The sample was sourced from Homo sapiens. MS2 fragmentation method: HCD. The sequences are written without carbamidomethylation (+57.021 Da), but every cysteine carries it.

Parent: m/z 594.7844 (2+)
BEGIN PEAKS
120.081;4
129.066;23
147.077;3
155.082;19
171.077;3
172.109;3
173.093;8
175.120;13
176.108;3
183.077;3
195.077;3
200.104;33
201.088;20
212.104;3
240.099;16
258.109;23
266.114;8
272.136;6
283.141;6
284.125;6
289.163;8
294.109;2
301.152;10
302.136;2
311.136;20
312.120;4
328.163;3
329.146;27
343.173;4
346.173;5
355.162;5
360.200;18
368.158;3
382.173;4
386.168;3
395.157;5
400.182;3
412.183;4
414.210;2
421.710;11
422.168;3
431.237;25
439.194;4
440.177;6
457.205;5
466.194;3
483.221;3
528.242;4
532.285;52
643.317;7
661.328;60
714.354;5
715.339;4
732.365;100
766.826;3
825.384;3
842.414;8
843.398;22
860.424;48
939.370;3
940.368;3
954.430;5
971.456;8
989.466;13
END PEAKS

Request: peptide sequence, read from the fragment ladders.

Given a precursor m/z of 594.7844 and a charge of 2+, the neutral mass equals 1187.554 Da.

y series, read from the C-terminus, starting from water plus a proton (19.018):
y1 175.120: +156.102 = R
y2 289.163: +114.043 = N
y3 360.200: +71.037 = A
y4 431.237: +71.037 = A
y5 532.285: +101.048 = T
y6 661.328: +129.043 = E
y7 732.365: +71.037 = A
y8 860.424: +128.059 = Q
y9 989.466: +129.042 = E
Difference between MH+ and the last y ion: 199.10 = possibly A + Q

b ions: N-terminus first, starting mass one proton (1.007):
b ion 129.066: +128.059 = possibly Q, or A + G
b ion 200.104: +71.038 = A
b ion 329.146: +129.042 = E
b ion 457.205: +128.059 = Q
b ion 528.242: +71.037 = A

Reading, N- to C-terminus: (128.059 Da)AEQAETAANR (unresolved stretches are given as masses).

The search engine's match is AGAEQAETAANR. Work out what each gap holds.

128.059 Da is AG, whose residues add up to 128.059.
Whole peptide: calculated 1187.553 Da, measured 1187.554.

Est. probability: 0.99
Annotated peaks:
b2: 129.066
internal-TA-H2O: 155.082
a3: 172.109
internal-TA: 173.093
y1: 175.120
internal-AE-H2O: 183.077
b3: 200.104
internal-AE: 201.088
internal-EQ-H2O: 240.099
internal-EQ: 258.109
y2-NH3: 272.136
internal-AET-H2O: 284.125
y2: 289.163
a4: 301.152
internal-AET: 302.136
b4-H2O: 311.136
b4: 329.146
y3-NH3: 343.173
y3: 360.200
internal-GAEQ: 386.168
internal-AEQA: 400.182
y4-NH3: 414.210
y8-H2O²⁺: 421.710
y4: 431.237
b5-H2O: 439.194
b5-NH3: 440.177
b5: 457.205
b6: 528.242
y5: 532.285
y6-H2O: 643.317
y6: 661.328
y7-H2O: 714.354
y7-NH3: 715.339
y7: 732.365
y8-H2O: 842.414
y8-NH3: 843.398
y8: 860.424
y9-H2O: 971.456
y9: 989.466